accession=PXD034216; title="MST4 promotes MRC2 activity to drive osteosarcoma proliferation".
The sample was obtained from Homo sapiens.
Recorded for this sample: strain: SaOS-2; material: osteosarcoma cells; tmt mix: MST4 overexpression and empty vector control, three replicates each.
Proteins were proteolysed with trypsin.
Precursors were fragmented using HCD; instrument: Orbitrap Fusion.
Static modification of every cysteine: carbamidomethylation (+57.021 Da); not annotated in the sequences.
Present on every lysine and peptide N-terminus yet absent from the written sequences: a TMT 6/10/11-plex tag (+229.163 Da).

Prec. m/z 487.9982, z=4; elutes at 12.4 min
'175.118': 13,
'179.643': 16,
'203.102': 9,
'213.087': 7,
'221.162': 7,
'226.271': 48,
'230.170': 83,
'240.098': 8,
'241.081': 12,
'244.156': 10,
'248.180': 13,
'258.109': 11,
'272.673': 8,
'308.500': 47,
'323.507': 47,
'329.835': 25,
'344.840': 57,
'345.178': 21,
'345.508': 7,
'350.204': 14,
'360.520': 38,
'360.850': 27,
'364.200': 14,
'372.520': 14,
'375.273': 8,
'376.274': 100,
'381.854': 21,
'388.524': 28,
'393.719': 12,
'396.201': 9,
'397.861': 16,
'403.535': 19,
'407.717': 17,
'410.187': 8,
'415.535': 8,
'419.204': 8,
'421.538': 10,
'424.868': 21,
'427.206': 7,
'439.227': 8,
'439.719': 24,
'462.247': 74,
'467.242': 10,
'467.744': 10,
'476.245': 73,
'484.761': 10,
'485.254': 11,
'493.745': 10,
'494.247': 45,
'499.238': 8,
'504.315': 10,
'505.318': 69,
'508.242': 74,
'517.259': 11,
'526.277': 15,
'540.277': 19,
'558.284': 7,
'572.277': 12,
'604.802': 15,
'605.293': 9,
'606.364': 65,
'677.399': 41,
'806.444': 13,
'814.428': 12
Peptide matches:
- RM[+15.9949]EESHQEATEK 0.99
Formula: C74[13C]8H135N21[15N]2O29S; Bond coverage: 8 of 11; Precursor neutral mass: 1947.964 Da
Matched peaks: y1 at 376.274, y2 at 505.318, y3 at 606.364, y4 at 677.399, y5 at 806.444, b4(2+) at 396.201, b5(2+) at 439.719, b6(2+) at 508.242, b7(2+) at 572.277, b7(3+) at 381.854, b8(3+) at 424.868, y2-18(2+) at 244.156, b5-64 at 814.428, b6-18(2+) at 499.238, whole tag at 230.170